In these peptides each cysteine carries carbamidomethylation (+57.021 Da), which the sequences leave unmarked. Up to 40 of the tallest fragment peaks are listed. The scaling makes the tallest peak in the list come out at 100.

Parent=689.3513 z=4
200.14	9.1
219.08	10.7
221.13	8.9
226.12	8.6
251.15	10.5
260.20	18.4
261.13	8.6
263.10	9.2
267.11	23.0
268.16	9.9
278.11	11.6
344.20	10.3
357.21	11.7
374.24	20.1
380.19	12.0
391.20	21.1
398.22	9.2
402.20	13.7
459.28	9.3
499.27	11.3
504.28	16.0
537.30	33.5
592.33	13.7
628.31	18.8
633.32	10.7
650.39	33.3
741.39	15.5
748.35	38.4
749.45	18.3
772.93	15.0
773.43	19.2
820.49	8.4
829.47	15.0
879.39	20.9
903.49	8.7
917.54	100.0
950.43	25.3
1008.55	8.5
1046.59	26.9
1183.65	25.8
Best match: FDKIEDMAM(ox)LTFLHEPAVLYNLK
Estimated probability: 0.99
Calculated mass: 2753.3808 Da | Error: -1.7 ppm | Share of listed intensity explained: 86% | Bond coverage: 18 of 22 | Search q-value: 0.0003 | Residues the ladder does not order: F1-D2, T11-L13, L22-K23
Annotation:
- internal AM(ox), 219.08
- internal LH, 251.15
- y2, 260.20
- internal M(ox)L, 261.13
- b2, 263.10
- internal HE, 267.11
- internal PAV, 268.16
- internal YN, 278.11
- y3-NH3, 357.21
- y3, 374.24
- internal LHE, 380.19
- b3, 391.20
- internal FLH, 398.22
- y8++, 459.28
- internal TFLH, 499.27
- b4, 504.28
- y4, 537.30
- y10++, 592.33
- b5, 633.32
- y5, 650.39
- b6, 748.35
- y6, 749.45
- y13++, 772.93
- y13++ M+1, 773.43
- y7, 820.49
- y14++, 829.47
- b7, 879.39
- y8, 917.54
- b8, 950.43
- y9, 1046.59
- y10, 1183.65

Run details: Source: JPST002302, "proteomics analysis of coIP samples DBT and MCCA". Sample organism: Mus musculus. Protease: trypsin. Instrument and fragmentation method: Q Exactive, HCD.